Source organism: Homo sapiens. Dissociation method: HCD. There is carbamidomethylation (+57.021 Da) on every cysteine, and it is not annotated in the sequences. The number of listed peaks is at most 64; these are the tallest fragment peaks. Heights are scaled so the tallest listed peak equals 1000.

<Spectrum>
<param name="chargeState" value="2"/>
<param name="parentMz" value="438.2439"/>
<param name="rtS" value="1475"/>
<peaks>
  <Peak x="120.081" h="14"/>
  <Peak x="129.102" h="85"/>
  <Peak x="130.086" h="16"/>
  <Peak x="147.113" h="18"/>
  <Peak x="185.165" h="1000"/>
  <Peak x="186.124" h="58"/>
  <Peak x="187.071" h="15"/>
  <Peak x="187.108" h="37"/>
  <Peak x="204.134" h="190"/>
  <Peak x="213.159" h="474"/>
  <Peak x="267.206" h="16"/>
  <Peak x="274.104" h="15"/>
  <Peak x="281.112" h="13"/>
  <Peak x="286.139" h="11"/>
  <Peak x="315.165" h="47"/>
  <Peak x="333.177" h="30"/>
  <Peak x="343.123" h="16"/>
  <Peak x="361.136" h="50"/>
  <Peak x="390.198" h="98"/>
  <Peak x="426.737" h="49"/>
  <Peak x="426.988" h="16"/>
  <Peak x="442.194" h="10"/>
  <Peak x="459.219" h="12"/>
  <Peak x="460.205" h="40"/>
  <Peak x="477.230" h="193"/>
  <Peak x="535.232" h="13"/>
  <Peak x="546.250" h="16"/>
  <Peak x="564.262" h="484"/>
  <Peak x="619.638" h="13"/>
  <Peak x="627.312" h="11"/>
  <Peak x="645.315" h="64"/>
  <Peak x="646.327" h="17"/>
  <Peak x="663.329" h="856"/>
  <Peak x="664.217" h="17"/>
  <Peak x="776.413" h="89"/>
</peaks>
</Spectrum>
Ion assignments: 147.113 -> y1 +K; 204.134 -> y2 +G; 333.177 -> y3 +E; 390.198 -> y4 +G; 477.230 -> y5 +S; 564.262 -> y6 +S; 663.329 -> y7 +V; 776.413 -> y8 +L; 213.159 -> b2 +VL; 129.102 -> y1-H2O; 130.086 -> y1-NH3; 186.124 -> y2-H2O; 187.108 -> y2-NH3; 315.165 -> y3-H2O; 459.219 -> y5-H2O; 460.205 -> y5-NH3; 546.250 -> y6-H2O; 645.315 -> y7-H2O; 185.165 -> a2; 187.071 -> int. GE; 274.104 -> int. SGE; 361.136 -> int. SSGE
Likeliest peptide: VLVSSGEGK
Confidence: 0.99
Modifications: none
Molecular formula: C37H66N10O14
Bonds covered: 8 of 8
Source protein: Proliferation-associated protein 2G4 (PA2G4, Q9UQ80)
Species: Homo sapiens
Neutral mass: 874.473 Da
Residues whose order the peaks leave open: none